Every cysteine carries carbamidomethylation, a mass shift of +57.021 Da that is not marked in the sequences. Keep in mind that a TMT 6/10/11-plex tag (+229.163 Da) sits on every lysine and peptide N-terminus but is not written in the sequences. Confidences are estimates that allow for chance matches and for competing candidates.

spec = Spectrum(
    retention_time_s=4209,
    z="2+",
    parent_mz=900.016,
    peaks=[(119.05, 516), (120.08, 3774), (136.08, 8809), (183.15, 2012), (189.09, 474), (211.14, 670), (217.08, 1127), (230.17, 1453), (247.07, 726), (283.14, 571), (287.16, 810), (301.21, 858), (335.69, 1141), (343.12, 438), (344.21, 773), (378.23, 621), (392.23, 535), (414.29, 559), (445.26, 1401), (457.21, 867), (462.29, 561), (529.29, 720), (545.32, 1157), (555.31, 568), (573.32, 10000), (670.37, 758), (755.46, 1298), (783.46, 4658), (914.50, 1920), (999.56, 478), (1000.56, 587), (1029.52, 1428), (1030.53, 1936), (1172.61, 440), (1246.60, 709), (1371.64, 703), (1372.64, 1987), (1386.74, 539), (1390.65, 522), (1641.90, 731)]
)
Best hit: ALTLGDNVLSVSQPR
Estimated confidence: 0.90
Modifications: only the fixed ones; Formula: C75[13C]4H136N21[15N]O25; Calculated monoisotopic mass: 1798.0152 Da; Intensity explained: 10%; Backbone bonds with an ion: 4 of 14; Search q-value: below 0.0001; Neutral mass: 1798.017 Da; Residues the ladder does not order: T3-D6, V8-R15
Matched peaks:
230.17: tag ion
301.21: b1
414.29: b2
914.50: b7
999.56: y9
1000.56: y9 isotope

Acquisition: The biological source of the sample is Drosophila melanogaster. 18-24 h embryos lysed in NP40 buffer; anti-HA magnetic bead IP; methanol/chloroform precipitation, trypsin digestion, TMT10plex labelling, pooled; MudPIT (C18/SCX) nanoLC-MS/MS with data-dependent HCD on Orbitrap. Sample conditions: material: embryos; time: 18-24 h after egg laying; extract: anti-HA immunoprecipitation; mixed conditions: BRWD3-HA IP and Oregon-R control IP, 3 replicates each. Digestion: trypsin. The spectra come from Orbitrap Fusion, and fragmentation was by HCD.